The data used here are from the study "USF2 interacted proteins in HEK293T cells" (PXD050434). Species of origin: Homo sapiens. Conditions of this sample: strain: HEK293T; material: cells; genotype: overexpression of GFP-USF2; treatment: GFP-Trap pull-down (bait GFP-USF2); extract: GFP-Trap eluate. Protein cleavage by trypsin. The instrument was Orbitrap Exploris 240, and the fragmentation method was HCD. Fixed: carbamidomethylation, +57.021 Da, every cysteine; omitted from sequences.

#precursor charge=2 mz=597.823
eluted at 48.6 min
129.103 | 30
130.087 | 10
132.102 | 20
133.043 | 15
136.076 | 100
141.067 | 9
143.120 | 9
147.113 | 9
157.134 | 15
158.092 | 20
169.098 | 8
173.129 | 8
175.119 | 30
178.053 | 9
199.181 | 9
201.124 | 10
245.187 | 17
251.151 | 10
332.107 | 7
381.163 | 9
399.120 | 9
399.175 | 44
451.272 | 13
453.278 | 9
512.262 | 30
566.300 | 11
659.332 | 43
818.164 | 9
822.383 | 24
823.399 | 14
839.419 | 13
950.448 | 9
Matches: {"NFHIFYQLL": "99%"}
Modified residues: none | Calculated mass: 1193.6233 Da | Matched intensity: 52% | Bond coverage: 6 of 8 | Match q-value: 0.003 | Order not shown by the fragments: N1-H3
Peak labels:
ion	m/z
immonium Y	136.076
b3	399.175
b5	659.332
b4	512.262
b6	822.383
y1	132.102
y2	245.187
int(HI)	251.151
b7	950.448
b3-H2O	381.163